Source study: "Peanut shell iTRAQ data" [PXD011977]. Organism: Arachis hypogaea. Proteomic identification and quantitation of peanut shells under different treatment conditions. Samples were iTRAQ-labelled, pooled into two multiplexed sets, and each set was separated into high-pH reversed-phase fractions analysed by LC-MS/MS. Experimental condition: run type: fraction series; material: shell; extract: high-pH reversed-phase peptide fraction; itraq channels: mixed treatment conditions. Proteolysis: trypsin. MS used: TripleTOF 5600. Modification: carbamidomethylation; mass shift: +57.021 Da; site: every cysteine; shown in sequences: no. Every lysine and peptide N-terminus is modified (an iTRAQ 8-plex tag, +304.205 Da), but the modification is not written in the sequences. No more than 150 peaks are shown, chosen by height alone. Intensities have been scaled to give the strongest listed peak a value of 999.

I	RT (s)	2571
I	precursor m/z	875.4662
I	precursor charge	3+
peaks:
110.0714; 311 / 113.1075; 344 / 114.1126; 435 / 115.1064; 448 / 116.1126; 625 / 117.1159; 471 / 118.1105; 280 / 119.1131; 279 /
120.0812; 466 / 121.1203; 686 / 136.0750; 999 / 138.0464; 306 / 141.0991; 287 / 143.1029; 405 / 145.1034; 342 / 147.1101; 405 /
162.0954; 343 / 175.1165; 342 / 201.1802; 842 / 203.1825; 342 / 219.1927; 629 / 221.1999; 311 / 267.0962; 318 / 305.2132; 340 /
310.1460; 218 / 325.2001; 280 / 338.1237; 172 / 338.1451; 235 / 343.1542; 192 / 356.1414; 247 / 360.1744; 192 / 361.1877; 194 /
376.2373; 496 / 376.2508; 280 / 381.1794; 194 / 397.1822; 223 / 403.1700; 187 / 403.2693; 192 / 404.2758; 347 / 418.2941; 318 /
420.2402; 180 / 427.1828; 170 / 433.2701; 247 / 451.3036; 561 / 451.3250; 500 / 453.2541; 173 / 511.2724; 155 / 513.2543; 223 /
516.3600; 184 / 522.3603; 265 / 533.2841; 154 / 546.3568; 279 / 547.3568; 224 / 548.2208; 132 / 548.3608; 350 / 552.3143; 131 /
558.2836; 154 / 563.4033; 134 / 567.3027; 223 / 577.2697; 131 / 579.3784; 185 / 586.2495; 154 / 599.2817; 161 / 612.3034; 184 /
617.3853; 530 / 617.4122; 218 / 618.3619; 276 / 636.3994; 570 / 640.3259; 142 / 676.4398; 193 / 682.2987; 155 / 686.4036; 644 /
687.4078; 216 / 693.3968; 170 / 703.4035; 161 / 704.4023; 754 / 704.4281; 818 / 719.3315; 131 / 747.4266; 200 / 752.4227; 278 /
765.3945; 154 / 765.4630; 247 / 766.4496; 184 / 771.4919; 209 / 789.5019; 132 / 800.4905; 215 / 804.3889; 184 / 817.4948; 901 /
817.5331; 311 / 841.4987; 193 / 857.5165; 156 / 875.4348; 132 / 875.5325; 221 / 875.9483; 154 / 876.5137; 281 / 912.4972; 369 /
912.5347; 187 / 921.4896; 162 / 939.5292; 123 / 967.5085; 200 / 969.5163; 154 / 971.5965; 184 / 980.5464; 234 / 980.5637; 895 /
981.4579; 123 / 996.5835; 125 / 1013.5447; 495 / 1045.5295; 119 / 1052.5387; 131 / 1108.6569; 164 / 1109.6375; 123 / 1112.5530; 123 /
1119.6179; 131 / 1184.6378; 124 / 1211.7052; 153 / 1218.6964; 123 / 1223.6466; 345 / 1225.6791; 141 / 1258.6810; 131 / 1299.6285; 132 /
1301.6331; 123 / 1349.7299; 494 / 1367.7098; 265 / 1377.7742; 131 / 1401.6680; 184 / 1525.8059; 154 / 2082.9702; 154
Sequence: AGLASLYQDGSMLTFEGQK
Assignment confidence: 99%
Theoretical neutral mass: 2623.3777 Da | Backbone bonds with an ion: 14 of 18 | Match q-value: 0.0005 | Protein's organism: Arachis hypogaea | Precursor neutral mass: 2623.377 Da | Residues the ladder does not order: Q8-D9, G10-S11, M12-L13, F15-E16
Explained peaks: 113.11: tag reporter | 114.11: tag reporter | 115.11: tag reporter | 116.11: tag reporter | 117.12: tag reporter | 118.11: tag reporter | 119.11: tag reporter | 121.12: tag reporter | 136.08: Y immonium | 305.21: intact tag | 376.25: b1+ | 433.27: b2+ | 451.33: y1+ | 546.36: b3+ | 579.38: y2+ | 617.39: b4+ | 636.40: y3+ | 686.40: b5-H2O+ | 687.41: b5-H2O+ M+1 | 704.43: b5+ | 747.43: y4-H2O+ | 817.49: b6+ | 912.50: y5+ | 980.56: b7+ | 1013.54: y6+ | 1223.65: b9+ | 1367.71: b11+